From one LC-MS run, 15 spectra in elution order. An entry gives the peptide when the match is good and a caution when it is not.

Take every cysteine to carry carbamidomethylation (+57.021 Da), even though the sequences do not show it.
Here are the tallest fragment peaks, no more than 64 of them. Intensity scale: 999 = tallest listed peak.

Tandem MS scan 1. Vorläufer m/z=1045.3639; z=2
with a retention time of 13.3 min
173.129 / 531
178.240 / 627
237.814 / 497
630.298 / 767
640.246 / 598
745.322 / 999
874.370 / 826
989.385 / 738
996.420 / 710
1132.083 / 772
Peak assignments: 630.298 [y6] | 745.322 [y7 +D] | 874.370 [y8 +E] | 989.385 [y9 +D]
Assignment: S[Phospho]LDDSEEEDDEDSGHSSR as its M+1 isotope (speculative); SLDDS[Phospho]EEEDDEDSGHSSR as its M+1 isotope (speculative)

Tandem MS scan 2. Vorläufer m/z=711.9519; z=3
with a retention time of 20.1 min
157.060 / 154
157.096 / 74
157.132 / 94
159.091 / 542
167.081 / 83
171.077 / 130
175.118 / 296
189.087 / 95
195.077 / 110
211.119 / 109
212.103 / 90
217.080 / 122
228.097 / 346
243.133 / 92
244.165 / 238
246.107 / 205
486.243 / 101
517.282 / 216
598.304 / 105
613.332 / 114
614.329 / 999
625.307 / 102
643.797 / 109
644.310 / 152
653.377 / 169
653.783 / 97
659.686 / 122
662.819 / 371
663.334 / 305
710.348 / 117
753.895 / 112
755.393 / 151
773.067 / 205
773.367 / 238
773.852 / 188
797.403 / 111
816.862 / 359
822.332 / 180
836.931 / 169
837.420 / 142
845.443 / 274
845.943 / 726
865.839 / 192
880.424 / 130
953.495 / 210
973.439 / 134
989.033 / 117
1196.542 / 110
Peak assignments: 244.165 [y2 +PK] | 822.332 [y16++] | 865.839 [y17++ +S] | 217.080 [b2 +TD] | 157.096 [y3-H3PO4++] | 643.797 [y13-H3PO4++] | 816.862 [y17-H3PO4++] | 189.087 [a2] | 159.091 [imm(W)]
Assignment: TDWSSGDASRPSSDSADS[Phospho]PK as its M+1 isotope (tentative)

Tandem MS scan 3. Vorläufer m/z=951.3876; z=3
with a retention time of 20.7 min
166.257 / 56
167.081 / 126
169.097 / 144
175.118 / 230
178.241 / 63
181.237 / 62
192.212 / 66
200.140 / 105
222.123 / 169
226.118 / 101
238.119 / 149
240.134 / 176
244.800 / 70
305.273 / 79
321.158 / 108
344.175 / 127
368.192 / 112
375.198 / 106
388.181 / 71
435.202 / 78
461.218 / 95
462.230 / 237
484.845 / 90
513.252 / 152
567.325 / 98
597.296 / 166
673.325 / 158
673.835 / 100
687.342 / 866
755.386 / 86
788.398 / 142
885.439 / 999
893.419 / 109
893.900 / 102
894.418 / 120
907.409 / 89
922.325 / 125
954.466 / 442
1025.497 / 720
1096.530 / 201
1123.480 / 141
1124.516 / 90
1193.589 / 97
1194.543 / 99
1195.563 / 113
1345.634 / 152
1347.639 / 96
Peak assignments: 175.118 [y1 +R] | 375.198 [y3 +AE] | 462.230 [y4 +S] | 687.342 [y6 +PQ] | 344.175 [y6++] | 788.398 [y7 +T] | 885.439 [y8 +P] | 1123.480 [y10 +AS[Phospho]] | 200.140 [b2 +AK] | 567.325 [b6] | 954.466 [y9-H3PO4] | 1025.497 [y10-H3PO4] | 513.252 [y10-H3PO4++] | 1096.530 [y11-H3PO4] | 1193.589 [y12-H3PO4] | 597.296 [y12-H3PO4++] | 1124.516 [b11-H3PO4] | 1195.563 [b12-H3PO4] | 169.097 [int PA] | 226.118 [int PQ] | 240.134 [int PAA] | 368.192 [int PAAQ]
Assignment: AKPAAQS[Phospho]EEETATS[Phospho]PAAS[Phospho]PTPQSAER (fair); AKPAAQS[Phospho]EEETAT[Phospho]SPAAS[Phospho]PTPQSAER (speculative); AKPAAQSEEET[Phospho]ATS[Phospho]PAAS[Phospho]PTPQSAER (speculative)
Taxon: Mus musculus

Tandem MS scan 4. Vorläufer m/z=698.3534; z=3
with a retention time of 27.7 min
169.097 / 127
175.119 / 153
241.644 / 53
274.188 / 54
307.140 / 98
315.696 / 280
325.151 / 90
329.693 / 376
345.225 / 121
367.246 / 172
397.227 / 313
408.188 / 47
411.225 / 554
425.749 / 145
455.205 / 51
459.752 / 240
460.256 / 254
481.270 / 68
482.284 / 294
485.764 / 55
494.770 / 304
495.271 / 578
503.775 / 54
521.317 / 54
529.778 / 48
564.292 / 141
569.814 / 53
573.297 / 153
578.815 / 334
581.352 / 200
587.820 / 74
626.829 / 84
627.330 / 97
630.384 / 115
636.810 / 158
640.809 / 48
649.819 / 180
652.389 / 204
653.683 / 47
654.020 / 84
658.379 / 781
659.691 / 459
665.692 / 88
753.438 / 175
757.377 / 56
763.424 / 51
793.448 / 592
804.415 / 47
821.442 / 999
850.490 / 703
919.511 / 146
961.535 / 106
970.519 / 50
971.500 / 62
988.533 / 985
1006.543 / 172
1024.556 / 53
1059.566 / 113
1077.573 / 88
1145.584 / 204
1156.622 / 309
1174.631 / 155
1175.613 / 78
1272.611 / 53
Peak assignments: 175.119 [y1 +R] | 274.188 [y2 +V] | 345.225 [y3 +A] | 482.284 [y4 +H] | 241.644 [y4++] | 581.352 [y5 +V] | 652.389 [y6 +A] | 753.438 [y7 +T] | 850.490 [y8 +P] | 425.749 [y8++] | 1272.611 [y12] | 636.810 [y12++] | 367.246 [b3 +PIR] | 521.317 [b5 +PG] | 658.379 [b6 +H] | 329.693 [b6++] | 821.442 [b7 +Y] | 411.225 [b7++] | 459.752 [b8++ +P] | 495.271 [b9++ +A] | 919.511 [y9-H3PO4] | 460.256 [y9-H3PO4++] | 1006.543 [y10-H3PO4] | 503.775 [y10-H3PO4++] | 1077.573 [y11-H3PO4] | 1174.631 [y12-H3PO4] | 587.820 [y12-H3PO4++] | 804.415 [b7-NH3] | 529.778 [b10-H2O++] | 1145.584 [b11-H3PO4] | 573.297 [b11-H3PO4++] | 630.384 [a6] | 793.448 [a7] | 665.692 [parent-H3PO4+++] | 169.097 [int PA] | 455.205 [int PGHY]
Assignment: PIRPGHYPASS[Phospho]PTAVHAVR (good)
Modifications: phosphorylation on S11
Mass error: +0.8 ppm
Share of listed intensity explained: 64%
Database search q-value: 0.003

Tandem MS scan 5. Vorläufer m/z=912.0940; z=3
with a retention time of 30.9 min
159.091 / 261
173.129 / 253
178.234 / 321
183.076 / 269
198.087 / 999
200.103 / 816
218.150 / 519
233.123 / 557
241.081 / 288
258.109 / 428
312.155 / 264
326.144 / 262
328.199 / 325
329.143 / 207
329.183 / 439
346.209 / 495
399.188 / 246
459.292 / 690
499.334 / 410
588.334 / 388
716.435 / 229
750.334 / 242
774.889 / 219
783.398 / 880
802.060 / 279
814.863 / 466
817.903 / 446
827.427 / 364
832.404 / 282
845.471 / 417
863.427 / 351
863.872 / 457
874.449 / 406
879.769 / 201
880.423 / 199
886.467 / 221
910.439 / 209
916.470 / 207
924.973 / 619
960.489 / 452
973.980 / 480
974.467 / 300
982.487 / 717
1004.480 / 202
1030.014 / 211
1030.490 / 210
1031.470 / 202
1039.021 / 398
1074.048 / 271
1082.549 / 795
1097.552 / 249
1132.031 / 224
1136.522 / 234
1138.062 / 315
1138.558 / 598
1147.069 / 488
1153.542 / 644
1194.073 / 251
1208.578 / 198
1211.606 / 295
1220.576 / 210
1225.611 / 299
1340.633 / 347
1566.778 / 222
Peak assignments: 218.150 [y2 +AK] | 346.209 [y3 +Q] | 459.292 [y4 +L] | 588.334 [y5 +E] | 716.435 [y6 +K] | 845.471 [y7 +E] | 960.489 [y8 +D] | 1097.552 [y9 +H] | 1225.611 [y10 +Q] | 1340.633 [y11 +N[Deamidated]] | 783.398 [y13++ +PK] | 328.199 [y3-H2O] | 329.183 [y3-NH3] | 1208.578 [y10-NH3] | 774.889 [y13-NH3++] | 817.903 [y14-H2O++] | 874.449 [y15-H2O++] | 924.973 [y16-H2O++] | 982.487 [y17-H2O++] | 1039.021 [y18-H2O++] | 1082.549 [y19-H3PO4++] | 1147.069 [y20-H3PO4++] | 198.087 [b3-H2O] | 326.144 [b4-H2O] | 200.103 [int AQ] | 258.109 [int QE] | 329.143 [int AQE]
Assignment: GSAQES[Phospho]LDTISPKN[Deamidated]QHDEKELQAK (good)
Modifications: phosphorylation on S6 and deamidation on N14
Mass error: +3.9 ppm
Share of listed intensity explained: 53%
Taxon: Mus musculus

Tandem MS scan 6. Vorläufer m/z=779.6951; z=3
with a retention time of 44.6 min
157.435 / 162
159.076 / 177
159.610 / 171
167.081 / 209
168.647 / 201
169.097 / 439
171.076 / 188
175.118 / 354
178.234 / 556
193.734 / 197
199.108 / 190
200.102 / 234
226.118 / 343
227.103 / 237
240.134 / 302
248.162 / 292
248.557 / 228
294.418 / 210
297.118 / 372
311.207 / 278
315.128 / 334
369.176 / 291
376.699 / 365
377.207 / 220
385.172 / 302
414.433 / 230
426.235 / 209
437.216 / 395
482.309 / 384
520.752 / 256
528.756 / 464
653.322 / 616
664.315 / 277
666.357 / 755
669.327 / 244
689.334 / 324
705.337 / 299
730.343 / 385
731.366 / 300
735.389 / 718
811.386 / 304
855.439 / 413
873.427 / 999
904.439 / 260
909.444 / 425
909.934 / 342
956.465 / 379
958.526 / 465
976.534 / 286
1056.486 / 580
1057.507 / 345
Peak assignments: 248.162 [y2 +TK] | 705.337 [y7] | 873.427 [y9 +PA] | 437.216 [y9++] | 200.102 [b2 +QA] | 315.128 [b3 +D] | 653.322 [b7] | 956.465 [y10-H3PO4] | 1057.507 [y11-H3PO4] | 297.118 [b3-H2O] | 240.134 [int PAA] | 369.176 [int PAAE]
Assignment: QADVPAAVTDAAATT[Phospho]PAAEDAATK as its M+1 isotope (fair)

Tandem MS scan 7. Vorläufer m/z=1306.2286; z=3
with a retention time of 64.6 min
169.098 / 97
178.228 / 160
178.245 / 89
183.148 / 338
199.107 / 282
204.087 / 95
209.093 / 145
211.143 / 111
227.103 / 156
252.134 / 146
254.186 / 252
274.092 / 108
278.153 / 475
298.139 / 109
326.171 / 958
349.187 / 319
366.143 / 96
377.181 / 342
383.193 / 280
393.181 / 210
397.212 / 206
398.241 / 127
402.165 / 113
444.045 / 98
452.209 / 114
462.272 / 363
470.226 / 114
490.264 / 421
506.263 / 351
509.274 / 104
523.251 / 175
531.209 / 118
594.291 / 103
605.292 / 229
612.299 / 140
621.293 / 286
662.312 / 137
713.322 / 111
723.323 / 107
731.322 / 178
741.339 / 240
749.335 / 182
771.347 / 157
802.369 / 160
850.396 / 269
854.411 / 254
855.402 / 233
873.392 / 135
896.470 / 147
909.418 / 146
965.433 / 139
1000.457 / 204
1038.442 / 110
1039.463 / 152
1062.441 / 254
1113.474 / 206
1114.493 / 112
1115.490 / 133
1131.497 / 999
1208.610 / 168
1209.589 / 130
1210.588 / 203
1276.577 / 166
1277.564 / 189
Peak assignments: 278.153 [y2 +MK] | 393.181 [y3 +D] | 506.263 [y4 +L] | 621.293 [y5 +D] | 749.335 [y6 +Q] | 850.396 [y7 +T] | 965.433 [y8 +D] | 227.103 [b2 +EP] | 298.139 [b3 +A] | 1000.457 [b19++] | 1131.497 [y10-H3PO4] | 909.418 [y17-H3PO4++] | 209.093 [b2-H2O] | 377.181 [b4-H2O] | 490.264 [b5-H2O] | 605.292 [b6-NH3] | 662.312 [b7-NH3] | 199.107 [a2] | 398.241 [int PATK]
Assignment: EPAPLNGS[Phospho]AAELPATKEENQTGPTTTPS[Phospho]DTQDLDMK as its M+2 isotope (speculative); EPAPLNGSAAELPATKEENQTGPTTT[Phospho]PS[Phospho]DTQDLDMK as its M+2 isotope (speculative); EPAPLNGSAAELPATKEENQTGPT[Phospho]TTPS[Phospho]DTQDLDMK as its M+2 isotope (speculative); EPAPLNGSAAELPATKEENQTGPTT[Phospho]TPS[Phospho]DTQDLDMK as its M+2 isotope (speculative)

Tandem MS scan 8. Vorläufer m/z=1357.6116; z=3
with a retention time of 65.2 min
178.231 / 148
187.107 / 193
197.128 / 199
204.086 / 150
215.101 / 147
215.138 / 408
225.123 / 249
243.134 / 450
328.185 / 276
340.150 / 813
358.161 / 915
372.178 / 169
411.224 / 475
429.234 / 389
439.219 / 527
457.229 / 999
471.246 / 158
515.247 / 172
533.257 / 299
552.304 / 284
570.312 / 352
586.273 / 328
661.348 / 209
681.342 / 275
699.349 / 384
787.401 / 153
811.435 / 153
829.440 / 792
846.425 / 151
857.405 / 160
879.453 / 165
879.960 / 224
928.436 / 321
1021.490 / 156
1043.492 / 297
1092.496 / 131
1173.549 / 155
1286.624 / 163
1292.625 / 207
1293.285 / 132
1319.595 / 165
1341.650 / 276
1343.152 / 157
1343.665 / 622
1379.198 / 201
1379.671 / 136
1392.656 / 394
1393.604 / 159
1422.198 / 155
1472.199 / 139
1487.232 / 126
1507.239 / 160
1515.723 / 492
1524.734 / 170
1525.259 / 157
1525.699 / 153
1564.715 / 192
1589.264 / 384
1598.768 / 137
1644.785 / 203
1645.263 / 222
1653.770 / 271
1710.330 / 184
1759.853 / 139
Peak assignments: 533.257 [y4] | 661.348 [y5 +K] | 829.440 [y7 +PA] | 243.134 [b2 +EI] | 358.161 [b3 +D] | 457.229 [b4 +V] | 570.312 [b5 +L] | 699.349 [b6 +E] | 846.425 [b7 +F] | 515.247 [y4-H2O] | 811.435 [y7-H2O] | 928.436 [y17-H3PO4++] | 225.123 [b2-H2O] | 340.150 [b3-H2O] | 439.219 [b4-H2O] | 552.304 [b5-H2O] | 681.342 [b6-H2O] | 215.138 [a2] | 429.234 [a4] | 187.107 [int DV-CO] | 215.101 [int DV] | 328.185 [int IDV]
Assignment: EIDVLEFGESAPAASKENSAAPS[Phospho]PGRPQSAS[Phospho]PAKEEQK as its M+1 isotope (tentative); EIDVLEFGESAPAASKENSAAPSPGRPQS[Phospho]AS[Phospho]PAKEEQK as its M+1 isotope (speculative); EIDVLEFGESAPAASKENSAAPS[Phospho]PGRPQS[Phospho]ASPAKEEQK as its M+1 isotope (speculative)
Taxon: Mus musculus

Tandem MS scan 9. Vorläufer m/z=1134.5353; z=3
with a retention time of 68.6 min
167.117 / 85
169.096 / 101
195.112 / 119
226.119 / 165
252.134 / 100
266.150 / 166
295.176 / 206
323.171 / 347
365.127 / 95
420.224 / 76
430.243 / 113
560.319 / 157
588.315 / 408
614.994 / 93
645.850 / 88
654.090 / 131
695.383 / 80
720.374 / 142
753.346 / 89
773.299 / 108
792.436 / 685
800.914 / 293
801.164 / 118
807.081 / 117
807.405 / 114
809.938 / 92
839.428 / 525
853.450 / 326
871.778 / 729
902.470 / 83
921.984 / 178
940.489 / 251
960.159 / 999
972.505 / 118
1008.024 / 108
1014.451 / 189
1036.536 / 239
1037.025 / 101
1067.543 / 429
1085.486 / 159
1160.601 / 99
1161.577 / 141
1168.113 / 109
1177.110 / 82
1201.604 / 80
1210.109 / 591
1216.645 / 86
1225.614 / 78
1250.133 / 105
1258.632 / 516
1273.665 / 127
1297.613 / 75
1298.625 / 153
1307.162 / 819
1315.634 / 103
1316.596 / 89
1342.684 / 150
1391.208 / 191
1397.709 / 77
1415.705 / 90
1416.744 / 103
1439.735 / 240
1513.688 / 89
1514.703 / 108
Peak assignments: 430.243 [y4] | 695.383 [y7 +PPA] | 792.436 [y8 +P] | 1160.601 [y12-H2O] | 1161.577 [y12-NH3] | 1415.705 [y15-H2O] | 1201.604 [y24-H2O++] | 169.096 [b2-NH3] | 1297.613 [b13-H3PO4] | 1298.625 [b13-H3PO4 isotope]
Assignment: KGTT[Phospho]PSDLTPDDSPLQSFPASPTSTPPPAPASR as its M+1 isotope (speculative); KGTTPSDLTPDDSPLQSFPASPTST[Phospho]PPPAPASR as its M+1 isotope (speculative); KGTTPSDLT[Phospho]PDDSPLQSFPASPTSTPPPAPASR as its M+1 isotope (speculative); KGTTPSDLTPDDSPLQSFPAS[Phospho]PTSTPPPAPASR as its M+1 isotope (speculative)

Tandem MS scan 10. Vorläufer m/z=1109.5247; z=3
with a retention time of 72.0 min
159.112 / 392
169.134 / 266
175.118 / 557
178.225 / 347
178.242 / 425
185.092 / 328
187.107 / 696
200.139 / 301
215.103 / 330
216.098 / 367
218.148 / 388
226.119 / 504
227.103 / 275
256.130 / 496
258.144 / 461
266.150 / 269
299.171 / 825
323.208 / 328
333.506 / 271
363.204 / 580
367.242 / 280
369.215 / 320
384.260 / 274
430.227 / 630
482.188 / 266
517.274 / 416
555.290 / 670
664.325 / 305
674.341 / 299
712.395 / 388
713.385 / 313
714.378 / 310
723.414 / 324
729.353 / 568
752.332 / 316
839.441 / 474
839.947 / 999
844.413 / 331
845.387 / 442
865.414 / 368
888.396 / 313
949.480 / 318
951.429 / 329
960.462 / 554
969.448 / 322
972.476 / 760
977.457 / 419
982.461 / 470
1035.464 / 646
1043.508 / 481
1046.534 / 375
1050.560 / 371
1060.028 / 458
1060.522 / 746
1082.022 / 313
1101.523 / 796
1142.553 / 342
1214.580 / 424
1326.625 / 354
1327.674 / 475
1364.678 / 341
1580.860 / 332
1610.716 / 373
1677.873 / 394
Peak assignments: 175.118 [y1 +R] | 729.353 [y5] | 972.476 [y7 +KD] | 1101.523 [y8 +E] | 1327.674 [y10 +LL] | 1580.860 [y13 +PGV] | 1677.873 [y14 +P] | 839.441 [y14++] | 1326.625 [y22++] | 1046.534 [b10] | 256.130 [b3-H2O] | 369.215 [b4-H2O] | 839.947 [y14++ isotope]
Assignment: ATTLVTSKEDTSSCS[Phospho]PPGVLLEKDYEVYR as its M+1 isotope (tentative); ATTLVTSKEDTSS[Phospho]CSPPGVLLEKDYEVYR as its M+1 isotope (speculative); ATTLVTSKEDTS[Phospho]SCSPPGVLLEKDYEVYR as its M+1 isotope (speculative); ATTLVTSKEDT[Phospho]SSCSPPGVLLEKDYEVYR as its M+1 isotope (speculative)
Taxon: Mus musculus

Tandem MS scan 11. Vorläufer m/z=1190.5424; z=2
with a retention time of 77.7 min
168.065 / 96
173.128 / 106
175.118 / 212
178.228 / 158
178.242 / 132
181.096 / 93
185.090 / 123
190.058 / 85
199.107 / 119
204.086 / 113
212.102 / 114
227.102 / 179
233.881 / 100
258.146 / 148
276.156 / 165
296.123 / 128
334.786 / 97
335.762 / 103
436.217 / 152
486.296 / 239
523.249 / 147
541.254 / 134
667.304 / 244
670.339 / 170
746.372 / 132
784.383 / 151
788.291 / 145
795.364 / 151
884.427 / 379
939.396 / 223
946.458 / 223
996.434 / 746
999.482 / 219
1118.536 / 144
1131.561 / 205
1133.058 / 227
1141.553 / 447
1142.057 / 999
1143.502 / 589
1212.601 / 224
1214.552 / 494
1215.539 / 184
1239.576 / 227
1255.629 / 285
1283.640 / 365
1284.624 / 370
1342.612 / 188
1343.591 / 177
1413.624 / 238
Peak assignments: 175.118 [y1 +R] | 436.217 [y4 +SSS] | 523.249 [y5 +S] | 667.304 [y7 +GS] | 795.364 [y8 +Q] | 939.396 [y10 +GS] | 996.434 [y11 +G] | 1143.502 [y12 +F] | 1214.552 [y13 +A] | 1342.612 [y14 +Q] | 1413.624 [y15 +A]
Assignment: PAPSAQQTWAQAFGGSQGSSSSSR (good)
Modifications: none
Mass error: -5.8 ppm
Share of listed intensity explained: 31%
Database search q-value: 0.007
Taxon: Mus musculus

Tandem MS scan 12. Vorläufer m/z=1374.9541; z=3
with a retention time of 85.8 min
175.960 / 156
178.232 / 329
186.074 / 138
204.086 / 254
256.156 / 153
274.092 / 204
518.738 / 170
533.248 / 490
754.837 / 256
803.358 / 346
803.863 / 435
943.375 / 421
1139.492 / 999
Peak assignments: 533.248 [y4] | 943.375 [y7 +SCY] | 1139.492 [y9 +PV] | 754.837 [y13++] | 803.358 [y14++ +P] | 803.863 [y14++ isotope]
Assignment: SPS[Phospho]PTLSYYSSGLHNIITQSDTSPPNSAPVSCYPCTR as its M+1 isotope (speculative); S[Phospho]PSPTLSYYSSGLHNIITQSDTSPPNSAPVSCYPCTR as its M+1 isotope (speculative); SPSPTLSYYSSGLHNIITQSDTS[Phospho]PPNSAPVSCYPCTR as its M+1 isotope (speculative)

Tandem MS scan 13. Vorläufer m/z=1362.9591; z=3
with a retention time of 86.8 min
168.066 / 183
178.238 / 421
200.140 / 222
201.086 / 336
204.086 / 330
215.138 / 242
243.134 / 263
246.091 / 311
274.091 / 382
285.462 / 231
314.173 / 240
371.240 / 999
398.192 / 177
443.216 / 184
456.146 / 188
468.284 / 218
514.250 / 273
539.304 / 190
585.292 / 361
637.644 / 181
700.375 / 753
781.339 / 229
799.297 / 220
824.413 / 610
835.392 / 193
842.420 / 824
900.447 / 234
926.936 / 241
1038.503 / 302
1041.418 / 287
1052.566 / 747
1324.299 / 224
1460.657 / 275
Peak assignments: 371.240 [y3 +PVR] | 243.134 [b2 +EL] | 314.173 [b3 +A] | 443.216 [b4 +E] | 514.250 [b5 +A] | 585.292 [b6 +A] | 842.420 [b8 +KE] | 1052.566 [b10 +PL] | 900.447 [y8-H3PO4] | 824.413 [b8-H2O] | 1038.503 [b19-NH3++] | 215.138 [a2] | 200.140 [int AK] | 201.086 [int AE] | 468.284 [int KEPL]
Assignment: ELAEAAKEPLPVEQDDDIEVIVDETSDHTEETS[Phospho]PVR as its M+1 isotope (fair); ELAEAAKEPLPVEQDDDIEVIVDETSDHTEET[Phospho]SPVR as its M+1 isotope (speculative)
Taxon: Mus musculus

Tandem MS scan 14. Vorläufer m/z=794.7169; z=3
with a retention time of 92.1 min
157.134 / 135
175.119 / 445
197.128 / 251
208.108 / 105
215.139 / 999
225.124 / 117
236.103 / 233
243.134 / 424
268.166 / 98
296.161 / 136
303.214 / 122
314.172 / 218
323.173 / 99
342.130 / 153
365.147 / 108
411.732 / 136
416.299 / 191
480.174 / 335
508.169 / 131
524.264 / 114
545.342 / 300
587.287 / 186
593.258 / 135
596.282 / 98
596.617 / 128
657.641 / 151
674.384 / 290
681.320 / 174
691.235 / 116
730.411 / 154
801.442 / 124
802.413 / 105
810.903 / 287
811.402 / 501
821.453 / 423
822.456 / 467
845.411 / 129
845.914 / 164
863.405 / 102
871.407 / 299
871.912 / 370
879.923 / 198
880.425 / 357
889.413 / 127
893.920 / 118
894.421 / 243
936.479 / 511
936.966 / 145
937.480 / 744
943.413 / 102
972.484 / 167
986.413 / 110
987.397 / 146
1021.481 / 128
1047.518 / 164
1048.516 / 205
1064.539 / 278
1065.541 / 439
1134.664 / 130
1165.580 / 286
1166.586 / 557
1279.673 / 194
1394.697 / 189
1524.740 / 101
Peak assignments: 215.139 [y2 +VP] | 243.134 [b2 +EL] | 314.172 [b3 +A] | 1524.740 [b14] | 936.479 [b17++ +PHL] | 197.128 [y2-H2O] | 225.124 [b2-H2O] | 296.161 [b3-H2O] | 268.166 [int APV]
Assignment: ELAPVPPTNSFANWPHLS[Phospho]EVP (tentative); ELAPVPPTNS[Phospho]FANWPHLSEVP (speculative); ELAPVPPT[Phospho]NSFANWPHLSEVP (speculative)

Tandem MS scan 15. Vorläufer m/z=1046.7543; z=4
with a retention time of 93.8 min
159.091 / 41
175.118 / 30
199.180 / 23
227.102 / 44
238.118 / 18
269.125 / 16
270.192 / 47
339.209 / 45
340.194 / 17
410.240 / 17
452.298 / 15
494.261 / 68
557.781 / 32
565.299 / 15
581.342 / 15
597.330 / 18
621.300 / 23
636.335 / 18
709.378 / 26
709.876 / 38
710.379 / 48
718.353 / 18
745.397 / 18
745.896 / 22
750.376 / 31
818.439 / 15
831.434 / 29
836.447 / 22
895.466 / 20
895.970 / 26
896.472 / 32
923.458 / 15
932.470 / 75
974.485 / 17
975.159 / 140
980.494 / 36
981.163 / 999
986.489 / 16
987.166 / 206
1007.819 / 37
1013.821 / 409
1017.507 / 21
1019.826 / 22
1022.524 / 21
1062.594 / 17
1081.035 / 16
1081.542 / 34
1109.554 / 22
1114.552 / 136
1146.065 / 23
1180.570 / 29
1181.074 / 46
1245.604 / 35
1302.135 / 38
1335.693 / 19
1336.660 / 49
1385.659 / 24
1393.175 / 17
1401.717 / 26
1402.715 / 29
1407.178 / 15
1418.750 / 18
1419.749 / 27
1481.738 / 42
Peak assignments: 494.261 [y4] | 718.353 [y6 +SH] | 831.434 [y7 +L] | 1017.507 [y9 +AD] | 1114.552 [y10 +P] | 557.781 [y10++] | 1481.738 [y14] | 932.470 [y18++] | 923.458 [y18-H2O++] | 974.485 [y19-NH3++] | 199.180 [a2] | 159.091 [imm(W)]
Assignment: LLPEPLQASLWS[Phospho]PSAVCGMTTPPTSPGNVPADLSHPYSK as its M+1 isotope (speculative); LLPEPLQASLWSPSAVCGMTT[Phospho]PPTSPGNVPADLSHPYSK as its M+1 isotope (speculative); LLPEPLQAS[Phospho]LWSPSAVCGMTTPPTSPGNVPADLSHPYSK as its M+1 isotope (speculative); LLPEPLQASLWSPSAVCGMTTPPTS[Phospho]PGNVPADLSHPYSK as its M+1 isotope (speculative)

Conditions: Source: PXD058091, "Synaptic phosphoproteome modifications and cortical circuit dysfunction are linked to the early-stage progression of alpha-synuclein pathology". This sample is of Mus musculus origin. Experimental condition: strain: C57; material: sensorimotor cortex homogenate; treatment: alpha-synuclein preformed fibrils; time: 3 months post-injection; extract: phosphopeptide enrichment (PolyMAC). Proteins were cut into peptides with trypsin. Peptides were fragmented with HCD and the spectra were recorded on Orbitrap Fusion Lumos.